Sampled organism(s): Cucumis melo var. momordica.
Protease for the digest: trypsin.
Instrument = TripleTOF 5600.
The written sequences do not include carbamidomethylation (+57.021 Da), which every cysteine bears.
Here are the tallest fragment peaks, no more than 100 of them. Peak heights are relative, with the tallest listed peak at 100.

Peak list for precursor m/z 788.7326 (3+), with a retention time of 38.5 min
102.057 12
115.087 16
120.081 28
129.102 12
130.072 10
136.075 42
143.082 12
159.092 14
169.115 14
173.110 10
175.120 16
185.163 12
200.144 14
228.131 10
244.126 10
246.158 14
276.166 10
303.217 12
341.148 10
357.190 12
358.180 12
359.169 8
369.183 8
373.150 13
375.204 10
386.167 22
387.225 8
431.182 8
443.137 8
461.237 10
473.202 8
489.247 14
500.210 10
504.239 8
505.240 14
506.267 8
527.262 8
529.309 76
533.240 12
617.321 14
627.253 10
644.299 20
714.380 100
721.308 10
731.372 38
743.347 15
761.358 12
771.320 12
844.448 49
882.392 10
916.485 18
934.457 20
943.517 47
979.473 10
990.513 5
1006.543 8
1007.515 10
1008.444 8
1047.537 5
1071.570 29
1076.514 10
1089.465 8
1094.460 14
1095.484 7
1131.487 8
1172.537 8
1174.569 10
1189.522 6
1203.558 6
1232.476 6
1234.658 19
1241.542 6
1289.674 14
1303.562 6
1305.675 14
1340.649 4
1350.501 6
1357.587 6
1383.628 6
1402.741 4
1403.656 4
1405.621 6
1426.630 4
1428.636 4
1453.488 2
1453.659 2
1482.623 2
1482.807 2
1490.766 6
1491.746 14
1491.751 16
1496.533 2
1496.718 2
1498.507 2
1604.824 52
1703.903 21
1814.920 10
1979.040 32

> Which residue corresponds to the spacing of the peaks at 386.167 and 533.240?
Gap of 147.073 observed, consistent with residue mass 147.068 for phenylalanine (F).

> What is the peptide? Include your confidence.
AAENFQVLGEAYQVLSDPEKR, probability 99%

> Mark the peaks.
115.087 = a2, 120.081 = imm(F), 136.075 = imm(Y), 143.082 = b2, 175.120 = y1, 244.126 = a3, 303.217 = y2, 375.204 = int. FQV, 386.167 = b4, 489.247 = int. NFQV, 505.240 = a5, 529.309 = y4, 533.240 = b5, 731.372 = y6, 743.347 = b7-NH3, 844.448 = y7, 916.485 = y16++, 943.517 = y8, 1071.570 = y9, 1234.658 = y10, 1305.675 = y11, 1403.656 = b13-H2O, 1491.746 = y13, 1604.824 = y14, 1703.903 = y15, 1814.920 = y16-NH3, 1979.040 = y17

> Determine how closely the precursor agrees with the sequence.
From the calculated m/z, 788.7325, an error of +0.1 ppm follows.

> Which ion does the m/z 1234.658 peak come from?
Peak m/z 1234.658 -> y10: the last 10 residues (YQVLSDPEKR), charge 1+.

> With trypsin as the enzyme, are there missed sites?
No cut occurred after K20, so the count is 1.